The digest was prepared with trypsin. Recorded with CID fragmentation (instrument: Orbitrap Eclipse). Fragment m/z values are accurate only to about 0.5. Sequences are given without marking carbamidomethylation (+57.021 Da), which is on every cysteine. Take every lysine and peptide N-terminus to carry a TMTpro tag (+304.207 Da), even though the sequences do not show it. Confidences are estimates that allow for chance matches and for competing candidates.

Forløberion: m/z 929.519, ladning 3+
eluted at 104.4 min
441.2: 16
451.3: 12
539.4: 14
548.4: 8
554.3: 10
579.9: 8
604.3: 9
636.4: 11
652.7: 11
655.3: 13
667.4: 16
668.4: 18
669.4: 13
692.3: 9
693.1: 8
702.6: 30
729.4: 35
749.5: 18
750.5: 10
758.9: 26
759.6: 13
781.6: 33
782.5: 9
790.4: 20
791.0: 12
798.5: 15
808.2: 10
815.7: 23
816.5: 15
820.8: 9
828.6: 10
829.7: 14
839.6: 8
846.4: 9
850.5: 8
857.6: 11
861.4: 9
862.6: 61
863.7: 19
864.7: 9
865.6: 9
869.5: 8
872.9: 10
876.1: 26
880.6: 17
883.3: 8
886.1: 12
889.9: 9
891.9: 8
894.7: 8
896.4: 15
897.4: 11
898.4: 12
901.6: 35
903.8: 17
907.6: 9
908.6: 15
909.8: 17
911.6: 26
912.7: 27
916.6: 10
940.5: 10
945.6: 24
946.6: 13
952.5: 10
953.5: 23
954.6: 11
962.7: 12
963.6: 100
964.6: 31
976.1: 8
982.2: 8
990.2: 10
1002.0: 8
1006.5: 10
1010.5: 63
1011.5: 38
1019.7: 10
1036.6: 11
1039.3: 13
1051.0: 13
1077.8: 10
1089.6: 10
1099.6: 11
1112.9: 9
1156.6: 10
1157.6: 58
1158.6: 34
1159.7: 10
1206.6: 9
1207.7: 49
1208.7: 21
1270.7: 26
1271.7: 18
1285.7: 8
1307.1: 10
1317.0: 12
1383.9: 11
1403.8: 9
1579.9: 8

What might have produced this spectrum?
#1 ETTLITPFPVLLFGGDIEVQHR, probability 99%

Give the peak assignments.
* 539.4 = y(4)
* 668.4 = y(5)
* 749.5 = b(4)
* 750.5 = b(4) 13C
* 781.6 = y(6)
* 782.5 = y(6) 13C
* 790.4 = y(14)++
* 815.7 = b(12)++
* 862.6 = b(5)
* 863.7 = b(5) 13C
* 896.4 = y(7)
* 912.7 = y(16)++
* 945.6 = b(6)-H2O
* 946.6 = b(6)-H2O 13C
* 953.5 = y(8)
* 954.6 = y(8) 13C
* 963.6 = b(6)
* 964.6 = b(6) 13C
* 1010.5 = y(9)
* 1011.5 = y(9) 13C
* 1019.7 = y(18)++
* 1157.6 = y(10)
* 1158.6 = y(10) 13C
* 1207.7 = b(8)
* 1208.7 = b(8) 13C
* 1270.7 = y(11)
* 1271.7 = y(11) 13C
* 1403.8 = b(10)
* 1579.9 = y(14)

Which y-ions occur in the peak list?
y4, y5, y6, y7, y8, y9, y10, y11, y14, y16 and y18.

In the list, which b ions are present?
b4, b5, b6, b8, b10 and b12.

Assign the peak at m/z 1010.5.
m/z 1010.5: y(9), the last 9 residues (GGDIEVQHR), charge 1+.